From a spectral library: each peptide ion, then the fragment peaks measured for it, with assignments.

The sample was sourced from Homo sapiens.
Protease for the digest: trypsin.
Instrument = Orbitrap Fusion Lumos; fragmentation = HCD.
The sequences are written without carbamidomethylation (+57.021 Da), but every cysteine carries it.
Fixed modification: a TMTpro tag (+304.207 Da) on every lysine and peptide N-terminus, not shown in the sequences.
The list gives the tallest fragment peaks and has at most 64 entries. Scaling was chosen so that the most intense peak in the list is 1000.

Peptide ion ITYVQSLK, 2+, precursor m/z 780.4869
110.071 / 108
120.081 / 28
136.076 / 47 [Imm-Y]
145.079 / 29
178.405 / 1000
178.412 / 630
217.442 / 32
217.450 / 29
217.502 / 30
230.170 / 178
233.180 / 68
247.190 / 34
305.214 / 317 [intact tag]
323.225 / 117
376.288 / 31
388.288 / 46
390.304 / 115 [a1]
392.246 / 30
417.295 / 33
418.299 / 373 [b1]
451.320 / 347 [y1]
498.781 / 42
502.136 / 30
519.346 / 85 [b2]
548.370 / 28
564.404 / 70 [y2]
595.334 / 29
606.255 / 28
651.436 / 106 [y3]
654.415 / 45 [a3]
682.409 / 167 [b3]
740.392 / 49
762.467 / 55 [y4-NH3]
771.983 / 58
798.467 / 37
853.475 / 33
854.474 / 51
878.563 / 36 [y5]
879.567 / 93
882.546 / 42
909.537 / 105 [b5]
910.539 / 143
929.734 / 67
937.526 / 36
955.529 / 31
978.553 / 31 [b6-H2O]
979.562 / 44
996.566 / 68 [b6]
997.570 / 105
1042.628 / 78
1092.642 / 54
1110.568 / 34
1110.657 / 56
1142.674 / 57 [y7]
1143.677 / 242
1339.851 / 32
1382.821 / 45
1398.835 / 47
1399.833 / 224
1400.831 / 266
1403.844 / 182
1404.739 / 37
1404.846 / 245
1405.850 / 364
Confidence: very high, 99%

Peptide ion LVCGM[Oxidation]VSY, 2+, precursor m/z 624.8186
124.039 / 50
136.076 / 100 [Imm-Y]
159.113 / 64
165.055 / 82
178.408 / 442
182.081 / 362 [y1]
187.108 / 120
205.064 / 76
219.116 / 44
223.108 / 136
230.170 / 53
251.103 / 58 [y2-H2O]
259.187 / 50
269.113 / 406 [y2]
293.698 / 237
301.097 / 39
305.215 / 64 [intact tag]
322.209 / 456
339.203 / 62
339.704 / 64
365.095 / 102 [internal CGM[Oxidation]]
367.714 / 91
368.215 / 109
376.252 / 112
390.304 / 91 [a1]
418.299 / 464 [b1]
441.733 / 42
444.769 / 114
445.270 / 270
451.321 / 57
488.786 / 49
489.336 / 132
489.372 / 43 [a2]
493.778 / 89
502.282 / 51
502.784 / 168
517.367 / 440 [b2]
552.368 / 45
586.389 / 56
643.411 / 38
649.404 / 44 [a3]
677.398 / 168 [b3]
734.419 / 934 [b4]
735.422 / 1000
761.502 / 58
762.505 / 204
789.462 / 84
790.465 / 154
817.457 / 194 [b5-CH4SO]
818.459 / 272
875.588 / 41
881.454 / 309 [b5]
882.457 / 629
889.533 / 42
917.526 / 69
981.524 / 63
1088.628 / 42
1088.701 / 41
1089.617 / 41
1089.697 / 96
1093.706 / 43
1094.635 / 41
1094.710 / 59
1095.714 / 79
Confidence: very high, 99%